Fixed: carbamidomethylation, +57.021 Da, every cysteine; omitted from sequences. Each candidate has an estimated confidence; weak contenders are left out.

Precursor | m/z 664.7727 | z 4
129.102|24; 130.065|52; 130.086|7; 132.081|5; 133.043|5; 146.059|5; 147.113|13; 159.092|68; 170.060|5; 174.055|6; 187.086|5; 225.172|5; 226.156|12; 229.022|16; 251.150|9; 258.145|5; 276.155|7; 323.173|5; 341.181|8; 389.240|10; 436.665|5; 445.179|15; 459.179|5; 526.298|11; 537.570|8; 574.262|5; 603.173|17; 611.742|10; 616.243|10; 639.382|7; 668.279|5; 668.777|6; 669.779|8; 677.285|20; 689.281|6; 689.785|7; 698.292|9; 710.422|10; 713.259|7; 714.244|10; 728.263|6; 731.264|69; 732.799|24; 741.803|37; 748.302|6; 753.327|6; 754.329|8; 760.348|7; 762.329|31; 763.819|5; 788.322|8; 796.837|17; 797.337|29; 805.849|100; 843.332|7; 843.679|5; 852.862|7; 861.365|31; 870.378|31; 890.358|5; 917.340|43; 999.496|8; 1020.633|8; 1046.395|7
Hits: none found

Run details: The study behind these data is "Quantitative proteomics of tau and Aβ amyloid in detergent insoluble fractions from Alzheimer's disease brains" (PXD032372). The origin of the sample is Homo sapiens. Conditions of this sample: material: frontal cortex; clinical group: Alzheimer's disease. Digestion protease: trypsin. MS/MS on Orbitrap Eclipse, fragmentation by HCD.